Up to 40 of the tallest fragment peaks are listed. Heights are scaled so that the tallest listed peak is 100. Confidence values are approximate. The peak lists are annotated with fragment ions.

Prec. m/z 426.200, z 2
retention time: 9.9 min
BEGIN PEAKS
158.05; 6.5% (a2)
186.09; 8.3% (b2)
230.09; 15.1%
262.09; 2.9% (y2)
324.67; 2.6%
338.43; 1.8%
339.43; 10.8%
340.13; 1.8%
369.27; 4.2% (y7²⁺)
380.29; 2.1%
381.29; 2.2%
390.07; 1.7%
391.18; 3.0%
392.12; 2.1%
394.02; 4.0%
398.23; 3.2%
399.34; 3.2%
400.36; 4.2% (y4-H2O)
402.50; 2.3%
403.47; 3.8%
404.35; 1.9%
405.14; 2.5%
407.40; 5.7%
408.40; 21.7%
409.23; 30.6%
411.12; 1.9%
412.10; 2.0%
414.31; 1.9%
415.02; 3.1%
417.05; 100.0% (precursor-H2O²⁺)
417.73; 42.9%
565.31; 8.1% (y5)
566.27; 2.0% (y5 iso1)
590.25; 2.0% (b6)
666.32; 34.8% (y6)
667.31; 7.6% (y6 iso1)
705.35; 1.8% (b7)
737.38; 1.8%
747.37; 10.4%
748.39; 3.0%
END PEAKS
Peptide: NATM(+15.99)GVDK
ID confidence: secure
Matched intensity: 49%
Cleavages seen: 5 of 7
Precursor neutral mass: 850.385 Da

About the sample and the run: Species sampled: Clostridioides difficile 050-P50-2011. Conditions of this sample: material: cells (cytoplasmic proteome); genotype: wild type; treatment: high iron; dose: 15 µM iron; time: exponential growth phase; medium: Clostridium difficile minimal medium (CDMM). Proteins were cut into peptides with trypsin. Which instrument and fragmentation? LTQ Orbitrap Elite and CID. Fragments were measured at unit resolution, so match them within 0.5 m/z.